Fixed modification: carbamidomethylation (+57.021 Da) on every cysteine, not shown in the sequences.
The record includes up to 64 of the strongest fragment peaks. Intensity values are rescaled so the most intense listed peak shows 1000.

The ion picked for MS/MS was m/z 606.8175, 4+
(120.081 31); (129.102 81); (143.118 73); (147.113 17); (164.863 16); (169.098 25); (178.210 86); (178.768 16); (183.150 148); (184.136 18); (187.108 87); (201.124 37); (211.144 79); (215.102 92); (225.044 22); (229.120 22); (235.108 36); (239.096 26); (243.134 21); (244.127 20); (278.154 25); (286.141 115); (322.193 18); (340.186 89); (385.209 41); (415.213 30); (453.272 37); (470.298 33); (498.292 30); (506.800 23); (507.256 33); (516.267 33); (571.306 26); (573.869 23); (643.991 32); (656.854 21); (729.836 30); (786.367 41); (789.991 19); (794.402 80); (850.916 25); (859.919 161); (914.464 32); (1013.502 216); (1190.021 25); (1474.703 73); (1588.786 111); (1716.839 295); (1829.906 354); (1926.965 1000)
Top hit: VDLGIPLELW(+31.99)DKPSAEITHMK (0.85); or anything else (0.15)
Molecular formula: C109H174N26O34S | Share of listed intensity explained: 78% | Backbone bonds with an ion: 13 of 20 | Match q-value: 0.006 | Neutral mass: 2423.241 Da
Explained peaks: y1-H2O at 129.102, y1 at 147.113, internal-IP-CO at 183.150, a2 at 187.108, internal-DL-CO at 201.124, internal-IP at 211.144, b2 at 215.102, internal-DL at 229.120, internal-LE at 243.134, y2 at 278.154, internal-DLG at 286.141, internal-PLE at 340.186, b4 at 385.209, y3 at 415.213, internal-IPLE at 453.272, a5 at 470.298, b5 at 498.292, y9^2 at 507.256, y4 at 516.267, y10^2 at 571.306, internal-PLELW(+31.99)D at 786.367, y13^2 at 794.402, y9 at 1013.502, y12 at 1474.703, y14 at 1716.839, y15 at 1829.906, y16 at 1926.965

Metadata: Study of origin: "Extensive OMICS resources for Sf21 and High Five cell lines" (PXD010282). The study's record names Spodoptera frugiperda and Trichoplusia ni. Experimental condition: strain: High Five; material: cells; extract: tryptic peptides, high pH reversed-phase prefractionated; method: MaxQuant Andromeda peak list, HCD FTMS. The sample was digested using trypsin. Processing: isotope clusters collapsed and converted to charge 1; other peaks left as measured.